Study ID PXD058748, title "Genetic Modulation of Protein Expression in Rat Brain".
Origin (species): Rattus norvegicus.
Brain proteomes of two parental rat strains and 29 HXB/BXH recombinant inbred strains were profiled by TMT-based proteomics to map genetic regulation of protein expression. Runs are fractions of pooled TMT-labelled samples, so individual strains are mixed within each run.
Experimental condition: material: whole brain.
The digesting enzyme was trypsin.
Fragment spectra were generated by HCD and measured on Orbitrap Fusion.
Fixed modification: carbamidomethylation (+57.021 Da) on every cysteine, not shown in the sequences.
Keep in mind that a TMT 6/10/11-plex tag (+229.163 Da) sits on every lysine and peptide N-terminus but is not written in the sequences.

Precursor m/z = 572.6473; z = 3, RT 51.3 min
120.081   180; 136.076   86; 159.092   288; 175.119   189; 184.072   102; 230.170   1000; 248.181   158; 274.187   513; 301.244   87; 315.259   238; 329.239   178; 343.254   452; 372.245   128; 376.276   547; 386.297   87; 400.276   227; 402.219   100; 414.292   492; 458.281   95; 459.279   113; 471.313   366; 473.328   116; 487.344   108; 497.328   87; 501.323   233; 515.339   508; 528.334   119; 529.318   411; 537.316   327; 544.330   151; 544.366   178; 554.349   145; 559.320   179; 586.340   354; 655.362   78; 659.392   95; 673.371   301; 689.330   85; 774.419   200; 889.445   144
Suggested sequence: AAVDSWNAIVADVR [very strong, 99%]
Mods: only the fixed ones; Molecular formula: C73[13C]4H123N20[15N]O23; Mass error: -0.3 ppm; Intensity explained: 36%; Bond coverage: 7 of 13; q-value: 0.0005; Organism: Rattus norvegicus; Precursor neutral mass: 1714.920 Da
Annotation: 175.119 y1; 274.187 y2; 559.320 y5; 372.245 b2; 471.313 b3; 586.340 b4; 673.371 b5; 655.362 b5-H2O; 159.092 imm W; 230.170 whole tag